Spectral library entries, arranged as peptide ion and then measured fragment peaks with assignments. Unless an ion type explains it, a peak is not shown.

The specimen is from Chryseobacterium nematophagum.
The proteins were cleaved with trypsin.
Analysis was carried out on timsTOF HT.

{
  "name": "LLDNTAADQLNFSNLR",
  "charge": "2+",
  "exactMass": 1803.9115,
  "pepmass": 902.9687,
  "mass": [402.2465, 636.3553, 699.3707, 750.3920, 797.3669, 863.4737, 991.5354, 1055.5343, 1106.5640, 1177.6058, 1248.6342, 1561.7197],
  "abundance": [30, 29, 29, 100, 32, 72, 43, 33, 63, 65, 61, 41],
  "ion": ["y3", "y5", "b7", "y6", "b8-NH3", "y7", "y8", "b10", "y9", "y10", "y11", "y14-NH3"]
}
Assignment confidence: 0.99